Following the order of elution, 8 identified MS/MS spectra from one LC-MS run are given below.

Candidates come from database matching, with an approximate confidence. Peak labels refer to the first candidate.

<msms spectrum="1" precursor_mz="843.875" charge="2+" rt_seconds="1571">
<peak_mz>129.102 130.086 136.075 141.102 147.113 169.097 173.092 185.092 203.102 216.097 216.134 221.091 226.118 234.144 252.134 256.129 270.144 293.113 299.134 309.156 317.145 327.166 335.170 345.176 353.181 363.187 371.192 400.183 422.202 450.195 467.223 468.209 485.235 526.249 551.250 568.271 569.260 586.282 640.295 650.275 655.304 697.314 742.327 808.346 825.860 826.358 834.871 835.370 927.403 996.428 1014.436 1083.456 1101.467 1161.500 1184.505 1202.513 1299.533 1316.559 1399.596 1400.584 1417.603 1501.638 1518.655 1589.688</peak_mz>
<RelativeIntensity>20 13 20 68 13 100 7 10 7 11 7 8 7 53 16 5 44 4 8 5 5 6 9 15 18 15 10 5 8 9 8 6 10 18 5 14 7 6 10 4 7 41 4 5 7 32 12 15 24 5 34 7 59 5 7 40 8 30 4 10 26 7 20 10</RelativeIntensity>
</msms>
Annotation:
| m/z | ion |
|---|---|
| 129.102 | y1-H2O |
| 130.086 | y1-NH3 |
| 136.075 | imm(Y) |
| 141.102 | a2 |
| 147.113 | y1 |
| 169.097 | b2 |
| 173.092 | int. AT |
| 185.092 | int. TT-H2O |
| 203.102 | int. TT |
| 216.097 | int. TN |
| 216.134 | y2-H2O |
| 234.144 | y2 |
| 252.134 | b3-H2O |
| 270.144 | b3 |
| 293.113 | int. YE |
| 299.134 | int. TTN-H2O |
| 317.145 | int. TTN |
| 345.176 | y3-H2O |
| 353.181 | b4-H2O |
| 363.187 | y3 |
| 371.192 | b4 |
| 467.223 | b5-H2O |
| 468.209 | b5-NH3 |
| 485.235 | b5 |
| 526.249 | y4 |
| 568.271 | b6-H2O |
| 569.260 | b6-NH3 |
| 586.282 | b6 |
| 640.295 | y5 |
| 650.275 | y12-NH3²⁺ |
| 655.304 | b7-H2O |
| 697.314 | y6 |
| 808.346 | y7-H2O |
| 826.358 | y7 |
| 834.871 | prec-H2O²⁺ |
| 835.370 | prec-H2O²⁺ M+1 |
| 927.403 | y8 |
| 996.428 | y9-H2O |
| 1014.436 | y9 |
| 1083.456 | y10-H2O |
| 1101.467 | y10 |
| 1161.500 | b12 |
| 1184.505 | y11-H2O |
| 1202.513 | y11 |
| 1299.533 | y12-NH3 |
| 1316.559 | y12 |
| 1399.596 | y13-H2O |
| 1400.584 | y13-NH3 |
| 1417.603 | y13 |
| 1501.638 | y14-NH3 |
| 1518.655 | y14 |
| 1589.688 | y15 |
Possible identities:
* PATTNTSSTEGNYESK	0.99
PTMs: none | Molecular formula: C68H107N19O31 | Calculated mass: 1685.7380 Da | Share of listed intensity explained: 93% | Bonds covered: 15 of 15 | Order not fixed by the main ion series: none

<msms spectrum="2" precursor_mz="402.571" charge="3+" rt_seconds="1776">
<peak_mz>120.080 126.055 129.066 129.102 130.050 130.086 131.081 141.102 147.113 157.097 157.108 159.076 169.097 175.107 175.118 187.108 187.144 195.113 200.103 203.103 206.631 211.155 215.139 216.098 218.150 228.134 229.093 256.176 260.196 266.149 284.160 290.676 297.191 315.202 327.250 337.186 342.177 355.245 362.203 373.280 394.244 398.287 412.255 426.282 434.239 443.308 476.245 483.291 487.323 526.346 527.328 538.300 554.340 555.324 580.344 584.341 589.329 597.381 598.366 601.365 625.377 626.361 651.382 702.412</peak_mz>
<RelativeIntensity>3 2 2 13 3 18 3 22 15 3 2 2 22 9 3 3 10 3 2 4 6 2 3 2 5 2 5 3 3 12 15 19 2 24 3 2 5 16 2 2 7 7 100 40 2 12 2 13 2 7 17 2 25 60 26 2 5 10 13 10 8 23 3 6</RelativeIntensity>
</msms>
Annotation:
| m/z | ion |
|---|---|
| 120.080 | b2-NH3²⁺ |
| 129.102 | y1-H2O |
| 130.086 | y1-NH3 |
| 141.102 | int. AP-CO |
| 147.113 | y1 |
| 169.097 | int. AP |
| 195.113 | int. PP |
| 206.631 | y4²⁺ |
| 218.150 | y2 |
| 256.176 | b2 |
| 266.149 | int. PAP |
| 290.676 | y6²⁺ |
| 297.191 | y3-H2O |
| 315.202 | y3 |
| 327.250 | a3 |
| 337.186 | int. APAP |
| 355.245 | b3 |
| 394.244 | y4-H2O |
| 398.287 | a4 |
| 412.255 | y4 |
| 426.282 | b4 |
| 434.239 | int. PAPPA |
| 483.291 | y5 |
| 527.328 | a5 |
| 538.300 | b5-NH3 |
| 555.324 | b5 |
| 580.344 | y6 |
| 598.366 | a6 |
| 626.361 | b6 |
| 651.382 | y7 |
Possible identities:
* RVVAQ(deam)APAPPAK	0.99
PTMs: deamidation on Q5 | Molecular formula: C54H92N16O15 | Calculated mass: 1204.6928 Da | Share of listed intensity explained: 74% | Bonds covered: 10 of 11 | Order not fixed by the main ion series: R1-V2

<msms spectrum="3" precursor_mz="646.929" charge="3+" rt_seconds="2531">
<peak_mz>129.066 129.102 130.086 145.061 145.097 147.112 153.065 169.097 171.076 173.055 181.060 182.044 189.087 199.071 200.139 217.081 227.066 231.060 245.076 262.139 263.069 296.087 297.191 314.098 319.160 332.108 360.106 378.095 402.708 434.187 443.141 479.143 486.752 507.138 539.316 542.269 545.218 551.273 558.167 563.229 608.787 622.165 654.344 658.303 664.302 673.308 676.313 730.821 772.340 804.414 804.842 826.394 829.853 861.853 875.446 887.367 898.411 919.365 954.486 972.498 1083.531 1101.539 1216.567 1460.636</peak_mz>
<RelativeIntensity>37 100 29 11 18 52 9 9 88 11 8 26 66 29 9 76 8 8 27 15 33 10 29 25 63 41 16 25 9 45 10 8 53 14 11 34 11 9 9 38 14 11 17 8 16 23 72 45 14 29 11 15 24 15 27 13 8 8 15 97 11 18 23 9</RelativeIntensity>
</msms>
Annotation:
| m/z | ion |
|---|---|
| 129.102 | y1-H2O |
| 130.086 | y1-NH3 |
| 145.061 | int. N(deam)G-CO |
| 147.112 | y1 |
| 169.097 | int. PA |
| 173.055 | int. N(deam)G |
| 189.087 | a2 |
| 199.071 | b2-H2O |
| 200.139 | int. AK |
| 217.081 | b2 |
| 227.066 | int. DE-H2O |
| 231.060 | int. DD |
| 245.076 | int. DE |
| 262.139 | y2 |
| 263.069 | int. DM(ox) |
| 297.191 | int. PAK |
| 314.098 | b3-H2O |
| 319.160 | y3 |
| 332.108 | b3 |
| 378.095 | int. DDM(ox) |
| 402.708 | y7²⁺ |
| 434.187 | y4 |
| 479.143 | b4 |
| 486.752 | y9²⁺ |
| 507.138 | int. DM(ox)DE |
| 539.316 | int. PAKLE |
| 542.269 | y10-H2O²⁺ |
| 545.218 | y5-H2O |
| 551.273 | y10²⁺ |
| 563.229 | y5 |
| 608.787 | y11²⁺ |
| 654.344 | int. PAKLEN(deam) |
| 658.303 | y6-H2O |
| 664.302 | y12-H2O²⁺ |
| 673.308 | y12²⁺ |
| 676.313 | y6 |
| 730.821 | y13²⁺ |
| 804.414 | y7 |
| 829.853 | y15-CH4SO²⁺ |
| 861.853 | y15²⁺ |
| 875.446 | y8 |
| 887.367 | y16-CH4SO²⁺ |
| 919.365 | y16²⁺ |
| 954.486 | y9-H2O |
| 972.498 | y9 |
| 1083.531 | y10-H2O |
| 1101.539 | y10 |
| 1216.567 | y11 |
| 1460.636 | y13 |
Possible identities:
* TDDM(ox)DEDEPAKLEN(deam)GDK	0.99
PTMs: oxidation on M4 and deamidation on N14 | Molecular formula: C76H119N19O38S | Calculated mass: 1937.7684 Da | Share of listed intensity explained: 83% | Bonds covered: 16 of 16 | Protein: Nucleolar protein 56 (AXG93_2415s1090, A0A176VUP9) | Organism: Marchantia polymorpha | Order not fixed by the main ion series: none

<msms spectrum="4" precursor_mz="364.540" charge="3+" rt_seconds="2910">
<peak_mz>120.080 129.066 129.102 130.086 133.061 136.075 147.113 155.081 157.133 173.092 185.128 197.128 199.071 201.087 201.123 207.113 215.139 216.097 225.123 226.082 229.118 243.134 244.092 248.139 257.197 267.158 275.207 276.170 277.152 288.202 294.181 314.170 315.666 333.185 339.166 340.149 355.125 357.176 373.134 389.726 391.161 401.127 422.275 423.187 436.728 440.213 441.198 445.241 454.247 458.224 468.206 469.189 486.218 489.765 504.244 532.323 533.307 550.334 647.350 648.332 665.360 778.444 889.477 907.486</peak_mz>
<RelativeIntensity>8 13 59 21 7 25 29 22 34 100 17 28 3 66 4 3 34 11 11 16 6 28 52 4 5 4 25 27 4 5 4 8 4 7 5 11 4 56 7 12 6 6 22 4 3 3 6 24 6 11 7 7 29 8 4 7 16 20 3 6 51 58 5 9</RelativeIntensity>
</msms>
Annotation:
| m/z | ion |
|---|---|
| 120.080 | imm(F) |
| 129.102 | y1-H2O |
| 130.086 | y1-NH3 |
| 147.113 | y1 |
| 157.133 | a2 |
| 185.128 | b2 |
| 257.197 | y2-H2O |
| 267.158 | y4-NH3²⁺ |
| 275.207 | y2 |
| 314.170 | b3 |
| 333.185 | y5²⁺ |
| 357.176 | int. LDQ |
| 389.726 | y6²⁺ |
| 391.161 | int. DQF |
| 422.275 | y3 |
| 445.241 | y7-H2O²⁺ |
| 454.247 | y7²⁺ |
| 486.218 | int. ELDQ |
| 489.765 | y8²⁺ |
| 504.244 | int. LDQF |
| 532.323 | y4-H2O |
| 533.307 | y4-NH3 |
| 550.334 | y4 |
| 647.350 | y5-H2O |
| 648.332 | y5-NH3 |
| 665.360 | y5 |
| 778.444 | y6 |
| 889.477 | y7-H2O |
| 907.486 | y7 |
Possible identities:
* IAELDQFKK	0.99
PTMs: none | Molecular formula: C50H82N12O15 | Calculated mass: 1090.6023 Da | Share of listed intensity explained: 51% | Bonds covered: 8 of 8 | Order not fixed by the main ion series: none

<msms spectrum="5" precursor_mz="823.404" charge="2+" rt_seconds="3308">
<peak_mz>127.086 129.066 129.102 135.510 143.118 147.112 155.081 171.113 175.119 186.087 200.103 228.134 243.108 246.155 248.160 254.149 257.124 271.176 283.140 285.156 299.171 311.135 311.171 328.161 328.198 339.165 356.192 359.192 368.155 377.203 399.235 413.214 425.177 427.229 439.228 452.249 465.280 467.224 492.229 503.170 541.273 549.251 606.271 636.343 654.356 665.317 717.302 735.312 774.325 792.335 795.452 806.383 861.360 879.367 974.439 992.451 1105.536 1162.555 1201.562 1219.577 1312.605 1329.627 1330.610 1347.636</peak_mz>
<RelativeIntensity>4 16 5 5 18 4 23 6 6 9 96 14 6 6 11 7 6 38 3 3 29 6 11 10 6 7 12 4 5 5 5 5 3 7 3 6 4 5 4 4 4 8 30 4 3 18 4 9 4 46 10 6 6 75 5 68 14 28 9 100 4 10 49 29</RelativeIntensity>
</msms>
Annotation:
| m/z | ion |
|---|---|
| 129.066 | b2 |
| 129.102 | y1-H2O |
| 143.118 | int. AV-CO |
| 147.112 | y1 |
| 171.113 | int. AV |
| 186.087 | int. QG |
| 200.103 | b3 |
| 228.134 | int. VQ |
| 243.108 | int. QGG |
| 248.160 | y2 |
| 271.176 | a4 |
| 285.156 | int. VQG |
| 299.171 | b4 |
| 356.192 | int. AVQG |
| 359.192 | y3-H2O |
| 377.203 | y3 |
| 399.235 | a5 |
| 427.229 | b5 |
| 467.224 | b6-NH3 |
| 492.229 | y4 |
| 541.273 | b7 |
| 549.251 | y5 |
| 606.271 | y6 |
| 636.343 | b8-H2O |
| 654.356 | b8 |
| 665.317 | y14-H2O²⁺ |
| 717.302 | y7-H2O |
| 735.312 | y7 |
| 774.325 | y8-H2O |
| 792.335 | y8 |
| 861.360 | y9-H2O |
| 879.367 | y9 |
| 974.439 | y10-H2O |
| 992.451 | y10 |
| 1105.536 | y11 |
| 1162.555 | y12 |
| 1201.562 | y13-H2O |
| 1219.577 | y13 |
| 1329.627 | y14-H2O |
| 1330.610 | y14-NH3 |
| 1347.636 | y14 |
Possible identities:
* GAAVQGGILSGEGGDETK	0.99
PTMs: none | Molecular formula: C67H112N20O28 | Calculated mass: 1644.7955 Da | Share of listed intensity explained: 84% | Bonds covered: 16 of 17 | Protein: Uncharacterized protein (AXG93_4324s1140, A0A176VZV9) | Organism: Marchantia polymorpha | Order not fixed by the main ion series: G1-A2

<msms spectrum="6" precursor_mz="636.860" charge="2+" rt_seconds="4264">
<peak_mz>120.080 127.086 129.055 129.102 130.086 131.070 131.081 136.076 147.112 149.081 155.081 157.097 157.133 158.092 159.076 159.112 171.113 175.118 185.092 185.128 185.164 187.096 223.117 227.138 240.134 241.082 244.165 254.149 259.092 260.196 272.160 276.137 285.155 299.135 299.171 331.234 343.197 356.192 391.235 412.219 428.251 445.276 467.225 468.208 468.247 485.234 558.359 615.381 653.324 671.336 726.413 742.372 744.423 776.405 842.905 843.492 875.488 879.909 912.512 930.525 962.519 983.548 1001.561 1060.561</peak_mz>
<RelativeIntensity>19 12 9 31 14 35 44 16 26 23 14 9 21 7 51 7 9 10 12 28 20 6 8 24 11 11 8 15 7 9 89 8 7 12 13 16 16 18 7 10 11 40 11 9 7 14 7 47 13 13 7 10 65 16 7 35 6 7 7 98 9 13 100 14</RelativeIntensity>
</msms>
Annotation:
| m/z | ion |
|---|---|
| 129.102 | y1-H2O |
| 130.086 | y1-NH3 |
| 131.081 | a2 |
| 147.112 | y1 |
| 157.133 | int. AI-CO |
| 159.076 | b2 |
| 171.113 | int. GI |
| 185.128 | int. AI |
| 244.165 | a3 |
| 254.149 | b3-H2O |
| 260.196 | y2 |
| 272.160 | b3 |
| 285.155 | int. GIN |
| 299.171 | int. INA |
| 331.234 | y3 |
| 343.197 | b4 |
| 356.192 | int. GINA |
| 412.219 | b5-H2O |
| 428.251 | y4-NH3 |
| 445.276 | y4 |
| 558.359 | y5 |
| 615.381 | y6 |
| 726.413 | y7-H2O |
| 744.423 | y7 |
| 843.492 | y8 |
| 912.512 | y9-H2O |
| 930.525 | y9 |
| 983.548 | y10-H2O |
| 1001.561 | y10 |
Possible identities:
* SAIASVEGINAIK	0.99
PTMs: none | Molecular formula: C55H97N15O19 | Calculated mass: 1271.7085 Da | Share of listed intensity explained: 67% | Bonds covered: 11 of 12 | Protein: Granulins domain-containing protein (AXG93_223s1220, A0A176W807) | Organism: Marchantia polymorpha | Order not fixed by the main ion series: S1-A2

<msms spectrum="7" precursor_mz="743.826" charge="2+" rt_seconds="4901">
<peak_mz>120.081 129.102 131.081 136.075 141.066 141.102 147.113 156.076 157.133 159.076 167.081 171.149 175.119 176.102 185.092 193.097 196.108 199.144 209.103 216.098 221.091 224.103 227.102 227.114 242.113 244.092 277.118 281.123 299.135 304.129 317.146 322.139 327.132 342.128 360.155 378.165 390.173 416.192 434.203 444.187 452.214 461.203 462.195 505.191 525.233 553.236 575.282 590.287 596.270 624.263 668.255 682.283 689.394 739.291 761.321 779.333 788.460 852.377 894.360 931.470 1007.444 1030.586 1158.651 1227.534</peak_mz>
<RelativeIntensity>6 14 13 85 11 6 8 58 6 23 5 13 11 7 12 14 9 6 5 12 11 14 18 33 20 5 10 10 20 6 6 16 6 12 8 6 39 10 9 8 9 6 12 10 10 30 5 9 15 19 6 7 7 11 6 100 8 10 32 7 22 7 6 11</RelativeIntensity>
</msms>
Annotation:
| m/z | ion |
|---|---|
| 131.081 | a2 |
| 136.075 | imm(Y) |
| 141.066 | b2-H2O |
| 156.076 | y1 |
| 159.076 | b2 |
| 193.097 | int. GY-CO |
| 209.103 | y2-H2O |
| 221.091 | int. GY |
| 227.102 | int. PE |
| 227.114 | y2 |
| 242.113 | b3-H2O |
| 299.135 | b4-H2O |
| 304.129 | int. TGY-H2O |
| 317.146 | b4 |
| 322.139 | int. TGY |
| 327.132 | int. YY |
| 342.128 | int. DPE |
| 390.173 | y3 |
| 462.195 | b5-H2O |
| 505.191 | int. DPEY |
| 553.236 | y4 |
| 575.282 | b6-H2O |
| 624.263 | int. PEYYA |
| 682.283 | y5 |
| 761.321 | y6-H2O |
| 779.333 | y6 |
| 894.360 | y7 |
| 1007.444 | y8 |
| 1227.534 | y10 |
Possible identities:
* GTTGYLDPEYYAH	0.99
PTMs: none | Molecular formula: C68H91N15O23 | Calculated mass: 1485.6412 Da | Share of listed intensity explained: 68% | Bonds covered: 11 of 12 | Order not fixed by the main ion series: G1-T2

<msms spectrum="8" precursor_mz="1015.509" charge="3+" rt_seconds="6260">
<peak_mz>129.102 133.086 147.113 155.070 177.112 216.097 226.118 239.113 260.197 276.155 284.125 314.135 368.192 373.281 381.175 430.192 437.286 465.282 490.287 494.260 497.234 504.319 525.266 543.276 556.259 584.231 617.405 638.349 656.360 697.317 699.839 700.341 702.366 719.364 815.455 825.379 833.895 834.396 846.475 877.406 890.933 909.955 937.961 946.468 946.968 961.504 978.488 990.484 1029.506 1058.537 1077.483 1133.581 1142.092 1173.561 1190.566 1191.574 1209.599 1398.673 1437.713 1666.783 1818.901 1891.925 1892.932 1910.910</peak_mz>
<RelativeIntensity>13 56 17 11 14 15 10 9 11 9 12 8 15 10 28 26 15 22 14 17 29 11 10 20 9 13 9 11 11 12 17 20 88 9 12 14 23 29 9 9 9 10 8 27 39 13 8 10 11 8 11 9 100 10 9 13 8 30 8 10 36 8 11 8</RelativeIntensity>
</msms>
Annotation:
| m/z | ion |
|---|---|
| 129.102 | y1-H2O |
| 147.113 | y1 |
| 216.097 | b2 |
| 276.155 | y2 |
| 284.125 | int. PAD |
| 314.135 | int. PDT |
| 368.192 | int. PAAQ |
| 381.175 | int. PPAD |
| 430.192 | b4 |
| 490.287 | y4 |
| 494.260 | int. PPADL |
| 497.234 | int. PAAQE |
| 525.266 | b5-H2O |
| 543.276 | b5 |
| 556.259 | int. PDTLE |
| 584.231 | int. PQDNE |
| 638.349 | b6-H2O |
| 656.360 | b6 |
| 697.317 | int. PQDNEI |
| 699.839 | y12²⁺ |
| 700.341 | y12²⁺ M+1 |
| 702.366 | y6 |
| 815.455 | y7 |
| 937.961 | y17-NH3²⁺ |
| 946.468 | y17²⁺ |
| 946.968 | y17²⁺ M+1 |
| 1058.537 | y9 |
| 1173.561 | y10 |
| 1398.673 | y12 |
| 1891.925 | y17 |
| 1892.932 | y17 M+1 |
Possible identities:
* NTVDILPAAQEPPADLPQDNEIPDTLEK isolated at M+1	0.90
PTMs: none | Molecular formula: C132H211N33O49 | Calculated mass: 3042.5033 Da | Share of listed intensity explained: 51% | Bonds covered: 13 of 27 | Protein: Uncharacterized protein (AXG93_2381s1380, A0A176VQ56) | Organism: Marchantia polymorpha | Order not fixed by the main ion series: N1-T2, V3-D4, P7-E11, P12-L16, P17-Q18, N20-E21, P23-D24, T25-L26

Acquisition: Species of origin: Marchantia polymorpha. Protein digestion was performed with trypsin. Precursors were fragmented using HCD; instrument: Orbitrap Exploris 480.